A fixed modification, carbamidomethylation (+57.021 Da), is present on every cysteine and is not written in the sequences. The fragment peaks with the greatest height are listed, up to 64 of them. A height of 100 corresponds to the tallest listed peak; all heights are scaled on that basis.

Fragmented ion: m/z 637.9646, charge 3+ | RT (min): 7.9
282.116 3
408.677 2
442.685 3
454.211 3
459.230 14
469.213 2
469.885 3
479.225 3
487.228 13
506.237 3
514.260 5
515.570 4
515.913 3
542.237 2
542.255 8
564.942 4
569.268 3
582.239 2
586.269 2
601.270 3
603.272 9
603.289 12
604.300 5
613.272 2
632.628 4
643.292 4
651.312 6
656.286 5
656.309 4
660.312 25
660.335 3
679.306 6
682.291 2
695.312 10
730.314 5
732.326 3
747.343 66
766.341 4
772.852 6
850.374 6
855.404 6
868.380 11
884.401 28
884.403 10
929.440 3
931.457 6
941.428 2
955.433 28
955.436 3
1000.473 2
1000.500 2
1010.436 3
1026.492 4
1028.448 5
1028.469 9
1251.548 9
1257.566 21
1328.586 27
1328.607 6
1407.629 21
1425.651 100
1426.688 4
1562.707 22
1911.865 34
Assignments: 603.289 is y4 | 660.312 is y5 +G | 747.343 is y6 +S | 884.403 is y7 +H | 955.436 is y8 +A | 1026.492 is y9 +A | 1257.566 is y12 +GSS | 1328.607 is y13 +A | 1425.651 is y14 +P | 1562.707 is y15 +H | 855.404 is y16^2+ +F | 487.228 is b4 | 479.225 is b10^2+ | 1028.469 is b11 +A | 586.269 is y4-NH3 | 643.292 is y5-NH3 | 730.314 is y6-NH3 | 656.286 is y13-NH3^2+ | 1407.629 is y14-H2O | 772.852 is y15-H2O^2+ | 469.213 is b4-H2O | 868.380 is b9-H2O | 459.230 is a4 | 1000.473 is a11 | 1911.865 is precursor | 282.116 is internal-HSG
Shortlist:
  TTFHPAGSSAAHSGHYQR (99%)
Calculated monoisotopic mass: 1910.8772 Da
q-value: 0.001
From protein: Zona pellucida sperm-binding protein 2 (Zp2, P20239)
Species: Mus musculus

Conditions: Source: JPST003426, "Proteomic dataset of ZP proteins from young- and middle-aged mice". The origin of the sample is Mus musculus. Recorded for this sample: material: zona pellucida from MII oocytes. The digest was prepared with trypsin.